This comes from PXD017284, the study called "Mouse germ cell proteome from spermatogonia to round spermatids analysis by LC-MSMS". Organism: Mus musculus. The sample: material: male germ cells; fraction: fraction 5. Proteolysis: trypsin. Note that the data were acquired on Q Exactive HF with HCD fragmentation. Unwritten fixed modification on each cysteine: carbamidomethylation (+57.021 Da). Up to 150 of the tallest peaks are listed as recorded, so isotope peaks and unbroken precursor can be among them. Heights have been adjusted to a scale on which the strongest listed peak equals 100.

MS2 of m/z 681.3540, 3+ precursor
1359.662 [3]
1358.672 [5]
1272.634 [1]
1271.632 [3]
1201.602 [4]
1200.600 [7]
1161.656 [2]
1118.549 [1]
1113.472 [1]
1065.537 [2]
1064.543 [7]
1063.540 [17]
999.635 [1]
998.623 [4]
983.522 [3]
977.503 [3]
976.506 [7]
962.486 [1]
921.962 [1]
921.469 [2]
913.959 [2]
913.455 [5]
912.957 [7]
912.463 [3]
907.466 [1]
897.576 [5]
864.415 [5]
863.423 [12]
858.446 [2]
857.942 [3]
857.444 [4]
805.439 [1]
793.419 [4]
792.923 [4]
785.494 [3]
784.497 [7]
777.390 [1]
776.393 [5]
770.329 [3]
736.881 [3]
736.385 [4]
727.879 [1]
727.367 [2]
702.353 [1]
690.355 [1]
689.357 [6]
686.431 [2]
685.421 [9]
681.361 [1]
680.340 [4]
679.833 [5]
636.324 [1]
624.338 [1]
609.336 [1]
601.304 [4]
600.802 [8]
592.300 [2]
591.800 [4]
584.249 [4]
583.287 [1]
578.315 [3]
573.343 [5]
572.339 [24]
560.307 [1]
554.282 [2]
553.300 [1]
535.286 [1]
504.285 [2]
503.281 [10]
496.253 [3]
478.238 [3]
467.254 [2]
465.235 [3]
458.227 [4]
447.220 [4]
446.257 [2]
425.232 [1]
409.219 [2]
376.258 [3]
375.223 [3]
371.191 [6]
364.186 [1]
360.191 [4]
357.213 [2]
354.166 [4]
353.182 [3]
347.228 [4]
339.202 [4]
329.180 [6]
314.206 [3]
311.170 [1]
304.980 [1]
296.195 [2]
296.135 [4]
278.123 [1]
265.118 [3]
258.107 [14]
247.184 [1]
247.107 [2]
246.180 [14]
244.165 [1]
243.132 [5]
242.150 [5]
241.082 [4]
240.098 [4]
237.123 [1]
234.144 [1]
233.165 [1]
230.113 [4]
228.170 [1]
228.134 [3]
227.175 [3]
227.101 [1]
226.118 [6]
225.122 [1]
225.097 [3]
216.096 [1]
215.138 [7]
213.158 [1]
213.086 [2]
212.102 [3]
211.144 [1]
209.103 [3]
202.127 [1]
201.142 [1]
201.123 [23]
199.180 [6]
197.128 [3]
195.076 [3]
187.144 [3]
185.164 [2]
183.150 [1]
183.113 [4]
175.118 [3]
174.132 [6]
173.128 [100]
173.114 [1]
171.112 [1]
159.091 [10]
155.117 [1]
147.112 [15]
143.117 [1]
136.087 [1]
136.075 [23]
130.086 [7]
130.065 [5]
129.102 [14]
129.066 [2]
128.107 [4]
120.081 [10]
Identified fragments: y1 +K = 147.112 | y2 +V = 246.180 | y3 +E = 375.223 | y4 +A = 446.257 | y5 +G = 503.281 | y6 +W = 689.357 | y7 +S = 776.393 | y8 +S = 863.423 | y9 +L = 976.506 | y10 +S = 1063.540 | y11 +H = 1200.600 | y11^2+ = 600.802 | y12 +A = 1271.632 | y12^2+ = 636.324 | y13 +S = 1358.672 | y14^2+ +L = 736.385 | y15^2+ +L = 792.923 | y16^2+ +E = 857.444 | y17^2+ +Q = 921.469 | b2 +SL = 201.123 | b3 +Q = 329.180 | b4 +E = 458.227 | y1-H2O = 129.102 | y1-NH3 = 130.086 | y2-H2O = 228.170 | y3-H2O = 357.213 | y11-H2O^2+ = 591.800 | y14-H2O^2+ = 727.367 | y17-H2O^2+ = 912.463 | y17-NH3^2+ = 912.957 | b2-H2O = 183.113 | b3-H2O = 311.170 | b5-H2O = 553.300 | b5-NH3 = 554.282 | b9-NH3 = 962.486 | a2 = 173.128 | GA internal = 129.066 | LL-CO internal = 199.180 | AH internal = 209.103 | EL-CO internal = 215.138 | HS internal = 225.097 | EL-H2O internal = 225.122 | LL internal = 227.175 | QE-CO internal = 230.113 | QE-H2O internal = 240.098 | LQ internal = 242.150 | EL internal = 243.132 | QE internal = 258.107 | SAH-H2O internal = 278.123 | SAH internal = 296.135 | LLS-H2O internal = 296.195 | LLS internal = 314.206 | LQE-H2O internal = 353.182 | LQE internal = 371.191 | LSAH internal = 409.219 | immonium W = 159.091 | a2 M+1 = 174.132 | b2 M+1 = 202.127 | y2 M+1 = 247.184 | y5 M+1 = 504.285 | y11-H2O^2+ M+1 = 592.300 | y11^2+ M+1 = 601.304 | y6 M+1 = 690.355 | y14^2+ M+1 = 736.881 | y7 M+1 = 777.390 | y15^2+ M+1 = 793.419 | y16^2+ M+1 = 857.942 | y16^2+ M+2 = 858.446 | y17-NH3^2+ M+1 = 913.455 | y17-NH3^2+ M+2 = 913.959 | y9 M+1 = 977.503 | y10 M+1 = 1064.543 | y10 M+2 = 1065.537 | y11 M+1 = 1201.602 | y12 M+1 = 1272.634
Peptide call: SLQELLSAHSLSSWGAEVK, 99%
Molecular formula: C90H144N24O30
Mass error: -3.8 ppm
Cleavages seen: 17 of 18
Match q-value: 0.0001
Protein's organism: Mus musculus
Residues the ladder does not order: S1-L2